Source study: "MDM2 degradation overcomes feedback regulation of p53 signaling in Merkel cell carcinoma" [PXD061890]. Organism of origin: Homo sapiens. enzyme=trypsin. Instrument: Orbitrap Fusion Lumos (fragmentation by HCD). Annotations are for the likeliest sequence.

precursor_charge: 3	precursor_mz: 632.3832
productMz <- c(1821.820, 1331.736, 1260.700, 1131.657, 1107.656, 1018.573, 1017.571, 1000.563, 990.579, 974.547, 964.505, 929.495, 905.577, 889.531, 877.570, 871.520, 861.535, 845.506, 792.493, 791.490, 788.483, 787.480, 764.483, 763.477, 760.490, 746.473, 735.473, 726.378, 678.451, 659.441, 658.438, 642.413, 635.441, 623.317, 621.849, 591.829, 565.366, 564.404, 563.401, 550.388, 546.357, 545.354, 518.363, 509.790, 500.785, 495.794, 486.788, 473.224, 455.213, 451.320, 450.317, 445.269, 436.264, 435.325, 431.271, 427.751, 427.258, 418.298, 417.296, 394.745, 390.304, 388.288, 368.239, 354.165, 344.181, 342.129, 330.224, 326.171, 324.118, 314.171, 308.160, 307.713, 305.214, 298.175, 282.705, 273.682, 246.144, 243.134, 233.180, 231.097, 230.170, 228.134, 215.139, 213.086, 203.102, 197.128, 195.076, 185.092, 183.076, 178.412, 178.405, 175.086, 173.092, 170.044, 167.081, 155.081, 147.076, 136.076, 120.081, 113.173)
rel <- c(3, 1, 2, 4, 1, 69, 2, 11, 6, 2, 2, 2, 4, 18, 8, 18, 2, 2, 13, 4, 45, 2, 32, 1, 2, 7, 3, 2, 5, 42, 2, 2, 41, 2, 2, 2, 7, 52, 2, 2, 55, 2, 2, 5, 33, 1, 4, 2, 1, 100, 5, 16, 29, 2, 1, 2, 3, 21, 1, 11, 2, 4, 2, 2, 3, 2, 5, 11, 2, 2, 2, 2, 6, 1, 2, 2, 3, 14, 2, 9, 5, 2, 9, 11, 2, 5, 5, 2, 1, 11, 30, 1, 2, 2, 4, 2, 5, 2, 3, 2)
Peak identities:
451.320  y1 +K[TMTpro]
564.404  y2 +L
282.705  y2²⁺
635.441  y3 +A
764.483  y4 +E
877.570  y5 +I
1107.656  y7 +TE
418.298  b1 +[TMTpro]-L
546.357  b2 +Q
659.441  b3 +L
788.483  b4 +E
889.531  b5 +T
1018.573  b6 +E
1131.657  b7 +I
1260.700  b8 +E
1331.736  b9 +A
746.473  y4-H2O
642.413  b3-NH3
871.520  b5-H2O
1000.563  b6-H2O
390.304  a1
518.363  a2
760.490  a4
861.535  a5
990.579  a6
203.102  int ET-CO
213.086  int ET-H2O
215.139  int LE-CO
231.097  int ET
243.134  int LE
314.171  int IEA
326.171  int LET-H2O
344.181  int LET
473.224  int LETE
305.214  whole tag
Interpretation: [TMTpro]-LQLETEIEALK[TMTpro]
Reliability: 0.99
Formula: C73[13C]14H149N15[15N]4O26
Bonds covered: 10 of 10
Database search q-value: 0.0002
Protein: Keratin, type I cytoskeletal 18 (KRT18, P05783)
Location: 197-207
Species: Homo sapiens
Stretches of unproven order: none